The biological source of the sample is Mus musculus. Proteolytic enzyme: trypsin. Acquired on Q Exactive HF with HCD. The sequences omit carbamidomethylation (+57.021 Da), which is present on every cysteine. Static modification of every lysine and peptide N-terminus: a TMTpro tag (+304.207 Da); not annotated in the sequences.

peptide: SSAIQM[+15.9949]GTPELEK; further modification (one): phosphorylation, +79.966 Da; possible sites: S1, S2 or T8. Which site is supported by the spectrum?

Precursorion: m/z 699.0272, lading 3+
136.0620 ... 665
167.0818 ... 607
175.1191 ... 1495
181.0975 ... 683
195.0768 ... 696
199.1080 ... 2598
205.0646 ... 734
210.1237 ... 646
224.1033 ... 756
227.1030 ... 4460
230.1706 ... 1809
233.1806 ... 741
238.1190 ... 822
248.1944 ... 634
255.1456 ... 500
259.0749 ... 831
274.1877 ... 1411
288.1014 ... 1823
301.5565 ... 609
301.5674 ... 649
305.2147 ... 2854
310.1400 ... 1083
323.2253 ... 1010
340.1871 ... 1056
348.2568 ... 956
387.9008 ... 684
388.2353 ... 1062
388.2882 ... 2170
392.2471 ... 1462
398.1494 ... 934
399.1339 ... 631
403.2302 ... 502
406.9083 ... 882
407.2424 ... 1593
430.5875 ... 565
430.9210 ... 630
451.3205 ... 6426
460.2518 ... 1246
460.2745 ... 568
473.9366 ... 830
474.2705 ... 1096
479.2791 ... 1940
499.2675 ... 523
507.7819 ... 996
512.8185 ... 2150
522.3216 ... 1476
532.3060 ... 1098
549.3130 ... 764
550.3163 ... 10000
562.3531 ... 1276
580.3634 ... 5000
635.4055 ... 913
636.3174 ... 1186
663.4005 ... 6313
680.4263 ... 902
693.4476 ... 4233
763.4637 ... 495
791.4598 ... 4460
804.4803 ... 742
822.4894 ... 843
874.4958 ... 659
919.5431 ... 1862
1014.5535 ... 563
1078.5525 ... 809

Compatible with b_3 at 550.3163, b_4 at 663.4005 and b_5 at 791.4598: T8. Not compatible: S2. Supporting ion data: b_3 at 550.3163, b_4 at 663.4005 and b_5 at 791.4598. Fit: T8, not S1. T8 is the site: SSAIQM[+15.9949]GT[+79.9663]PELEK.

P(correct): 0.99
Peak assignments: {"internal PE-CO": 199.1080, "internal M[+15.9949]G": 205.0646, "internal PE": 227.1030, "whole tag": 305.2147, "internal PEL": 340.1871, "b_1": 392.2471, "y_1": 451.3205, "y_5²⁺": 460.2745, "b_2": 479.2791, "a_3": 522.3216, "b_3-H2O": 532.3060, "b_3": 550.3163, "y_2-H2O": 562.3531, "y_2": 580.3634, "a_4": 635.4055, "b_4": 663.4005, "y_3": 693.4476, "a_5": 763.4637, "b_5": 791.4598, "y_4-H2O": 804.4803, "y_4": 822.4894, "b_6-CH4SO": 874.4958, "y_5": 919.5431, "b_8-H3PO4": 1078.5525}